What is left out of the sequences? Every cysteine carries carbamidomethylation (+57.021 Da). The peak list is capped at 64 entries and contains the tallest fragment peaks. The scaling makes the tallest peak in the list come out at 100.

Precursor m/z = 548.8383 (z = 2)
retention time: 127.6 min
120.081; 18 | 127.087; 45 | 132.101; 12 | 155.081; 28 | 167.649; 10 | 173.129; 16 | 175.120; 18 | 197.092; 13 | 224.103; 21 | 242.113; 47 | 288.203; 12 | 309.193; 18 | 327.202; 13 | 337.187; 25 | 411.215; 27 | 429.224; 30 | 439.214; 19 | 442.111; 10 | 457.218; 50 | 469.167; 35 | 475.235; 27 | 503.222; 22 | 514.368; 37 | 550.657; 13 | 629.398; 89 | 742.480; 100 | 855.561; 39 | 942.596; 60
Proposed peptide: GPSLLDILLR (confident)
Chemical formula: C50H89N13O14; Cleavages seen: 7 of 9; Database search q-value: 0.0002
Ions assigned:
| m/z | ion |
|---|---|
| 742.480 | y6 |
| 629.398 | y5 |
| 942.596 | y8 |
| 242.113 | b3 |
| 127.087 | a2 |
| 855.561 | y7 |
| 514.368 | y4 |
| 155.081 | b2 |
| 337.187 | b4-H2O |
| 224.103 | b3-H2O |
| 175.120 | y1 |
| 288.203 | y2 |

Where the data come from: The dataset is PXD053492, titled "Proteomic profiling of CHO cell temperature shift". Species of origin: Cricetulus griseus. Conditions of this sample: strain: CHO-K1 (monoclonal antibody producing); material: cells; medium: SFM-II; treatment: 37 °C (no shift). The proteins were cleaved with trypsin. How were the spectra acquired? On Orbitrap Eclipse, using HCD.